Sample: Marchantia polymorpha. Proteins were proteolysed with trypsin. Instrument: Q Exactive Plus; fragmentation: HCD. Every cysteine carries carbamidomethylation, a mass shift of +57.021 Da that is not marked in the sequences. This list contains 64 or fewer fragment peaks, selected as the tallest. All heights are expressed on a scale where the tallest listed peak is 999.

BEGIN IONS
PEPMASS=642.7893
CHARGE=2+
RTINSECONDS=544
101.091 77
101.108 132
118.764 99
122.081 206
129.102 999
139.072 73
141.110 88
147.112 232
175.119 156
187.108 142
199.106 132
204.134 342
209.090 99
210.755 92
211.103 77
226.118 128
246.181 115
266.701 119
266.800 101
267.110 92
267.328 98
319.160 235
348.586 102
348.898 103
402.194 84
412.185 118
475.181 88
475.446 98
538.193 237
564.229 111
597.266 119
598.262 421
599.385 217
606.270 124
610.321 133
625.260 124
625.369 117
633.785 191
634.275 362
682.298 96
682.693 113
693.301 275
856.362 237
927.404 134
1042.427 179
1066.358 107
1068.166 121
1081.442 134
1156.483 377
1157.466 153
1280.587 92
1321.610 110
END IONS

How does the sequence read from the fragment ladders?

The precursor at m/z 642.7893, charge 2+, has a neutral mass of 1283.564 Da.

y series read C-terminus first; origin at water plus a proton (19.018):
y1 147.112: +128.094 = K
y2 204.134: +57.022 = G
y3 319.160: +115.026 = D
y 606.270: +287.110 = a gap that could be T + W
y 693.301: +87.031 = S
y 856.362: +163.061 = Y
y 927.404: +71.042 = A
y 1042.427: +115.023 = D
y 1156.483: +114.056 = N
Between the last y ion and the whole peptide (MH+): 128.09 = K

Result: KNDAYS<287.110>DGK, incomplete where a mass is shown.

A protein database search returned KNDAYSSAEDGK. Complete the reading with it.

SAE weighs 287.112, for the gap of 287.110.
The peptide's calculated mass is 1283.563 Da.

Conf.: 99%
Interpreted peaks: 147.112 y1; 204.134 y2; 319.160 y3; 606.270 y6; 693.301 y7; 856.362 y8; 927.404 y9; 1042.427 y10; 1156.483 y11; 1081.442 b10; 129.102 y1-H2O; 187.108 y2-NH3; 226.118 b2-NH3; 412.185 b4-NH3; 101.108 a1; 633.785 precursor-H2O 2+; 634.275 precursor-NH3 2+